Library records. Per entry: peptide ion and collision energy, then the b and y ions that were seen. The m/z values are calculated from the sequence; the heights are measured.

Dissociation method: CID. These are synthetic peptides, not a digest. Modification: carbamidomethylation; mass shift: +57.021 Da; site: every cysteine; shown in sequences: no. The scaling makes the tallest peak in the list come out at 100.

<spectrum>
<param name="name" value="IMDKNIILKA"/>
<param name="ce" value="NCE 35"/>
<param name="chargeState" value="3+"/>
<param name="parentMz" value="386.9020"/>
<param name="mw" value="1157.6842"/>
<mz>218.150 222.663 245.132 279.205 331.234 336.226 358.194 360.159 414.736 444.318 457.787 471.278 488.254 523.307 535.326 557.402 602.297 671.445 715.381 828.465 941.549</mz>
<intensity>3 4 10 2 27 3 14 3 11 23 100 2 3 79 5 1 3 1 11 1 1</intensity>
<annotation>"y2" "y4++" "b2" "y5++" "y3" "y6++" "b6++" "b3" "b7++" "y4" "y8++" "b8++" "b4" "y9++" "b9++" "y5" "b5" "y6" "b6" "b7" "b8"</annotation>
</spectrum>

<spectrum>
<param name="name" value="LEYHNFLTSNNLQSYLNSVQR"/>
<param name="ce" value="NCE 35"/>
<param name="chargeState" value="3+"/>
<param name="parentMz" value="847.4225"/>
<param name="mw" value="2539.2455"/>
<mz>243.134 245.143 303.178 329.153 402.246 402.687 406.197 440.238 459.229 489.278 543.256 547.783 553.269 603.321 604.325 610.291 657.299 661.347 667.312 716.405 718.368 723.854 761.884 787.884 804.367 812.408 831.400 868.950 879.468 912.931 917.452 942.484 966.500 969.473 999.506 1018.499 1026.495 1068.035 1070.011 1094.559 1105.531 1119.545 1149.567 1183.574 1207.643 1214.088 1219.574 1321.686 1333.617 1435.729 1446.701 1522.761 1574.760 1661.792 1824.855 1937.939</mz>
<intensity>1 1 11 1 8 8 1 1 1 34 2 7 1 71 27 3 4 6 42 64 9 87 19 41 20 21 23 4 47 26 28 3 100 52 2 29 27 1 14 67 6 14 10 19 8 1 5 3 9 1 9 1 2 1 1 1</intensity>
<annotation>"b2" "y4++" "y2" "b5++" "y3" "b6++" "b3" "y7++" "b7++" "y4" "b4" "y9++" "b9++" "y5" "y10++" "b10++" "b5" "y11++" "b11++" "y6" "y12++" "b12++" "y13++" "b13++" "b6" "y14++" "b14++" "y15++" "y7" "b15++" "b7" "y16++" "y8" "b16++" "y17++" "b8" "b17++" "y18++" "b18++" "y9" "b9" "b19++" "y19++" "b20++" "y10" "y20++" "b10" "y11" "b11" "y12" "b12" "y13" "b13" "b14" "b15" "b16"</annotation>
</spectrum>

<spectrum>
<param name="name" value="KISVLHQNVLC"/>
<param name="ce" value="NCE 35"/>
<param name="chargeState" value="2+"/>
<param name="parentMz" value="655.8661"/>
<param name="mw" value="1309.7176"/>
<mz>242.186 271.189 292.133 329.218 391.201 403.748 428.287 442.226 460.769 505.244 510.303 535.277 541.371 566.846 591.819 633.302 678.430 770.361 806.488 883.445 920.531 982.514 1019.600 1069.546 1132.684 1182.630</mz>
<intensity>1 1 16 1 1 1 3 1 4 2 26 1 9 100 1 9 12 16 7 9 5 3 30 12 26 5</intensity>
<annotation>"b2" "b5++" "y2" "b3" "y3" "b7++" "b4" "y7++" "b8++" "y4" "b9++" "y9++" "b5" "b10++" "y10++" "y5" "b6" "y6" "b7" "y7" "b8" "y8" "b9" "y9" "b10" "y10"</annotation>
</spectrum>

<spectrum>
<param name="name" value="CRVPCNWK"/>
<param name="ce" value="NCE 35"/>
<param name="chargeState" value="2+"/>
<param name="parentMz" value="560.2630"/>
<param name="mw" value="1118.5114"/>
<mz>257.134 304.136 317.139 333.192 337.149 352.663 394.171 402.197 416.207 447.235 480.248 487.210 513.260 607.266 673.291 704.318 787.334 803.387 973.413</mz>
<intensity>13 4 28 18 3 4 7 5 44 13 5 37 11 7 26 56 100 14 54</intensity>
<annotation>"b4++" "y4++" "b2" "y2" "b5++" "y5++" "b6++" "y6++" "b3" "y3" "y7++" "b7++" "b4" "y4" "b5" "y5" "b6" "y6" "b7"</annotation>
</spectrum>

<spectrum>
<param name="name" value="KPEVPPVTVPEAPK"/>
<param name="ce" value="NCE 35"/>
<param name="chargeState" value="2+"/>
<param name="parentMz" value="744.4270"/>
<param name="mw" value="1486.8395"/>
<mz>226.155 244.166 315.203 355.198 374.224 454.266 469.271 474.282 517.798 522.808 541.298 551.319 587.329 622.848 640.366 648.372 671.374 680.380 747.440 840.483 848.488 937.535 947.556 1034.588 1044.609 1133.656 1173.651 1244.688 1262.699 1341.741 1359.752</mz>
<intensity>6 4 3 1 1 32 1 1 15 1 20 2 1 2 1 1 1 15 1 1 1 6 15 100 1 10 6 13 12 1 3</intensity>
<annotation>"b2" "y2" "y3" "b3" "b7++" "b4" "y9++" "b9++" "y10++" "b10++" "y5" "b5" "b11++" "b12++" "y6" "b6" "b13++" "y13++" "b7" "y8" "b8" "y9" "b9" "y10" "b10" "y11" "b11" "b12" "y12" "b13" "y13"</annotation>
</spectrum>

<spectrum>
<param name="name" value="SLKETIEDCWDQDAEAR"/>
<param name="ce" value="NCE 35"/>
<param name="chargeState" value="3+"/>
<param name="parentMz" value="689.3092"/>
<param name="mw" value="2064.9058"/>
<mz>201.123 246.156 280.158 281.135 329.218 345.164 375.199 401.221 402.678 446.236 458.261 458.735 495.717 538.750 559.309 561.263 575.733 631.790 633.246 672.393 697.768 753.332 754.310 801.435 804.348 810.846 846.365 869.355 910.886 916.462 933.402 946.404 990.428 1076.493 1150.458 1262.572 1265.485 1377.599 1394.528</mz>
<intensity>1 21 2 1 8 6 25 2 13 38 10 10 13 12 19 54 24 32 47 100 1 19 13 34 83 28 26 9 11 26 24 16 26 23 6 6 5 3 1</intensity>
<annotation>"b2" "y2" "b5++" "y5++" "b3" "y6++" "y3" "b7++" "y7++" "y4" "b4" "b8++" "y8++" "b9++" "b5" "y5" "y9++" "b10++" "y10++" "b6" "y11++" "b12++" "y12++" "b7" "y7" "b13++" "b14++" "y14++" "b15++" "b8" "y15++" "b16++" "y8" "b9" "y9" "b10" "y10" "b11" "y11"</annotation>
</spectrum>

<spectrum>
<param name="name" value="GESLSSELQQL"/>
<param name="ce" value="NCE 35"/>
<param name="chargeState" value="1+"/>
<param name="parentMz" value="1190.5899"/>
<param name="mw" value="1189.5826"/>
<mz>387.187 388.219 474.219 501.303 561.251 630.346 690.294 717.378 803.378 804.410 917.494 931.437 1004.526 1059.495 1133.568</mz>
<intensity>1 3 2 7 2 4 13 8 30 14 7 57 15 100 1</intensity>
<annotation>"b4" "y3" "b5" "y4" "b6" "y5" "b7" "y6" "b8" "y7" "y8" "b9" "y9" "b10" "y10"</annotation>
</spectrum>

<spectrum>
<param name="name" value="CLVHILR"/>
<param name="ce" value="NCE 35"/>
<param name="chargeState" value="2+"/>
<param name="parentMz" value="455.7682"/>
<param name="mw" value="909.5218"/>
<mz>175.119 269.677 274.122 288.203 312.170 319.211 368.712 373.190 375.753 401.287 510.249 538.346 623.333 637.414 736.417 750.498</mz>
<intensity>9 13 36 20 1 16 1 31 7 30 11 92 11 100 10 2</intensity>
<annotation>"y1" "y4++" "b2" "y2" "b5++" "y5++" "b6++" "b3" "y6++" "y3" "b4" "y4" "b5" "y5" "b6" "y6"</annotation>
</spectrum>

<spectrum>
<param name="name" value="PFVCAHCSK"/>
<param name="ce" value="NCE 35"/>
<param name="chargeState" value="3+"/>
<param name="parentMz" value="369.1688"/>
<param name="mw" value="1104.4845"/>
<mz>147.113 234.145 245.128 266.121 301.639 344.197 356.665 381.655 394.175 431.189 436.681 480.197 504.228 504.723 531.234 575.265 602.271 712.324 762.302 861.371 872.354</mz>
<intensity>2 2 13 7 2 3 8 21 13 100 5 6 3 80 10 1 14 1 15 1 1</intensity>
<annotation>"y1" "y2" "b2" "y4++" "y5++" "b3" "b6++" "y6++" "y3" "y7++" "b7++" "b8++" "b4" "y8++" "y4" "b5" "y5" "b6" "y6" "y7" "b7"</annotation>
</spectrum>

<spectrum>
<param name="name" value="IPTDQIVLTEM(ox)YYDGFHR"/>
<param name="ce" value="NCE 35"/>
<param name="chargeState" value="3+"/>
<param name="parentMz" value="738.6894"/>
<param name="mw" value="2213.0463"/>
<mz>211.144 230.127 258.638 312.178 312.192 316.151 397.683 427.219 459.246 479.214 516.268 552.732 555.277 617.253 631.295 667.777 668.361 724.319 767.430 773.853 794.358 830.395 880.514 894.425 951.938 957.421 981.562 1002.462 1020.475 1050.988 1104.457 1110.604 1233.499 1257.640 1334.547 1420.703 1447.631 1546.699 1698.793 1902.869 1902.883</mz>
<intensity>2 1 4 13 13 5 5 6 9 11 38 31 17 28 34 18 32 38 34 38 34 21 24 17 29 39 5 100 19 66 14 7 7 5 5 2 1 1 1 1 1</intensity>
<annotation>"b2" "y3++" "y4++" "y2" "b3" "y5++" "y6++" "b4" "y3" "y7++" "y4" "y8++" "b5" "y9++" "y5" "y10++" "b6" "y11++" "b7" "y12++" "y6" "y13++" "b8" "y14++" "y15++" "y7" "b9" "y16++" "b17++" "y17++" "y8" "b10" "y9" "b11" "y10" "b12" "y11" "y12" "b14" "y15" "b16"</annotation>
</spectrum>